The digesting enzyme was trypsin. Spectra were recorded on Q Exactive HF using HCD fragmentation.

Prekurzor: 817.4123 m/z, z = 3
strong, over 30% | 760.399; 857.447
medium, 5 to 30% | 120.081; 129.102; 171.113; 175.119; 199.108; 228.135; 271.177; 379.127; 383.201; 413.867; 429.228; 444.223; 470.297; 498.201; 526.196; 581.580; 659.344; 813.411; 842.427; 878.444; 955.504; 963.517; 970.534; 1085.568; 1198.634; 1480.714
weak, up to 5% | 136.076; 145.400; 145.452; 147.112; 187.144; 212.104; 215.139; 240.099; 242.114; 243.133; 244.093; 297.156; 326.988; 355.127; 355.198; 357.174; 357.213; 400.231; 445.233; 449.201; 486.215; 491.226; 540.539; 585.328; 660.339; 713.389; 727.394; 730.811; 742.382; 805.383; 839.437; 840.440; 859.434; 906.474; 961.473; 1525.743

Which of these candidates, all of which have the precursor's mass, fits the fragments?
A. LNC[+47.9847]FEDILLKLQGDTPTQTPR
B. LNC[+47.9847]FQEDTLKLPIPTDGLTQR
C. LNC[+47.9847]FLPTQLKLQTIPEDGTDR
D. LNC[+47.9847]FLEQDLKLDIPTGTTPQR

Option D, LNC[+47.9847]FLEQDLKLDIPTGTTPQR.

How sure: very likely, 90%
Fragment annotation: F immonium 120.081, int(PT-CO) 171.113, y1 175.119, int(PT) 199.108, int(LE-CO) 215.139, b2 228.135, int(LE) 243.133, int(QD) 244.093, int(QDL) 357.174, int(DLK) 357.213, b3 379.127, y3-NH3 383.201, y3 400.231, y8^2+ 429.228, int(DLKL) 470.297, a4 498.201, b4 526.196, y6 659.344, y7-H2O 742.382, y7 760.399, y8-H2O 839.437, y8-H2O 13C 840.440, y8 857.447, y16^2+ 906.474, y9 970.534, y10 1085.568, y11 1198.634, b12 1480.714